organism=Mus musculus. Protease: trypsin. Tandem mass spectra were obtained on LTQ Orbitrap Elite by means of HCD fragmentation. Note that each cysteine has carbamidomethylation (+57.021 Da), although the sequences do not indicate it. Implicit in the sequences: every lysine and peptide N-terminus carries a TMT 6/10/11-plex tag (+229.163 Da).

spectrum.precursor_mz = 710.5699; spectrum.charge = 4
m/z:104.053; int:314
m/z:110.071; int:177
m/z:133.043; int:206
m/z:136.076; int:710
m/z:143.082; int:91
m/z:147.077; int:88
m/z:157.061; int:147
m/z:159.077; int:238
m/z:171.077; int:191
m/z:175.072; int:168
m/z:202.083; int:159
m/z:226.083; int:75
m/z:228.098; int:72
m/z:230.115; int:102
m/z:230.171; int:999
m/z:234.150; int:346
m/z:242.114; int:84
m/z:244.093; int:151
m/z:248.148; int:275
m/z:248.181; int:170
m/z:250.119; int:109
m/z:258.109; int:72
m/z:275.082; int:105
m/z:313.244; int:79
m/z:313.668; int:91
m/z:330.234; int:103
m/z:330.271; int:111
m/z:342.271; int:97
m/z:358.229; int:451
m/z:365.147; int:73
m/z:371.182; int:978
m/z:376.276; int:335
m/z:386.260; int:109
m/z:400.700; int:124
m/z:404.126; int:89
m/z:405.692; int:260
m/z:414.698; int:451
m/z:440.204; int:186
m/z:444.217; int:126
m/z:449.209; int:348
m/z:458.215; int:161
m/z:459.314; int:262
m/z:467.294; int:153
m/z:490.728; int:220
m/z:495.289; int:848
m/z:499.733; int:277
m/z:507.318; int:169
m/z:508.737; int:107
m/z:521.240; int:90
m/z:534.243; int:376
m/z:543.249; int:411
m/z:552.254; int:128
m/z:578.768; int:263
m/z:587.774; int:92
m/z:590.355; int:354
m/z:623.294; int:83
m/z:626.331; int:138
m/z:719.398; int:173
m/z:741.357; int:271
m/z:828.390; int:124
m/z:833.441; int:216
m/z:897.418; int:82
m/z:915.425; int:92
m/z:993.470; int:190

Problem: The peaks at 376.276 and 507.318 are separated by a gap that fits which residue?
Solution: That is a gap of 131.042, so it matches methionine (M) (residue mass 131.040).

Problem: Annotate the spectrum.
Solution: 376.276 = y(1) +K; 507.318 = y(2) +M; 358.229 = b(1) +Q; 495.289 = b(2) +H; 248.148 = b(2)(2+); 626.331 = b(3) +M; 313.668 = b(3)(2+); 741.357 = b(4) +D; 371.182 = b(4)(2+); 828.390 = b(5) +S; 414.698 = b(5)(2+); 915.425 = b(6) +S; 458.215 = b(6)(2+); 508.737 = b(7)(2+) +T; 552.254 = b(8)(2+) +S; 587.774 = b(9)(2+) +A; 623.294 = b(10)(2+) +A; 590.355 = y(3)-CH4SO; 405.692 = b(5)-H2O(2+); 897.418 = b(6)-H2O; 449.209 = b(6)-H2O(2+); 499.733 = b(7)-H2O(2+); 543.249 = b(8)-H2O(2+); 578.768 = b(9)-H2O(2+); 330.234 = a(1); 467.294 = a(2); 143.082 = internal AA; 147.077 = internal SS-CO; 157.061 = internal SS-H2O; 159.077 = internal SA; 175.072 = internal SS; 202.083 = internal SN; 230.115 = internal SAA; 275.082 = internal CN; 365.147 = internal SNY; 104.053 = M immonium; 110.071 = H immonium; 133.043 = C(cam) immonium; 136.076 = Y immonium; 230.171 = intact tag

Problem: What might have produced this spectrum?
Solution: QHMDSSTSAASSSNYCNQM[+15.9949]MK (prob. 95%)

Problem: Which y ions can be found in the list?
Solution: y1 and y2.

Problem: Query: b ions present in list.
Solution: b1, b2, b3, b4, b5, b6, b7, b8, b9 and b10.

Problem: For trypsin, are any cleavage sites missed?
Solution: None present.